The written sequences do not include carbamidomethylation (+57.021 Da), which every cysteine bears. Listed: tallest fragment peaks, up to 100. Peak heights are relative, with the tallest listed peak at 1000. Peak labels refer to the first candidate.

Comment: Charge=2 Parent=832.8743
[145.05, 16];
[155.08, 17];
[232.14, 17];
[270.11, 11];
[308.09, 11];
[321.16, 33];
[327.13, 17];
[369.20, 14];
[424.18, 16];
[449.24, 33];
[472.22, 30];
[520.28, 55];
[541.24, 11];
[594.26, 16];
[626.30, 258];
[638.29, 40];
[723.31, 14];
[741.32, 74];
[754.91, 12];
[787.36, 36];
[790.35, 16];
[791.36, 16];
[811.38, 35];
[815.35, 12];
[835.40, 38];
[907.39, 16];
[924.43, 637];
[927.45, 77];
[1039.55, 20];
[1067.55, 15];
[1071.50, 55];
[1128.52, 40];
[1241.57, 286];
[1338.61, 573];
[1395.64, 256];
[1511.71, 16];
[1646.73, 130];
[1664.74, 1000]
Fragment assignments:
1664.74  precursor
924.43  y9
1338.61  y13
1241.57  y12
626.30  y6
1395.64  y14
741.32  b8
1071.50  y10
1128.52  y11
811.38  y8
327.13  b4
155.08  b2
232.14  y2
907.39  y9-NH3
424.18  b5
594.26  b7
369.20  y3
723.31  b8-H2O
270.11  b3
Best hit: GPDGPP[Oxidation]GFP[Oxidation]GQP[Oxidation]GSHGR (favoured)

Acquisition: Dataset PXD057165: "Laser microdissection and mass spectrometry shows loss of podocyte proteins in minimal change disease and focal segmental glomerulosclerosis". Species of origin: Homo sapiens. Experimental condition: material: kidney glomeruli (laser-microdissected, FFPE biopsy); clinical group: minimal change disease. Proteins were cut into peptides with trypsin. The mass spectrometer was Q Exactive.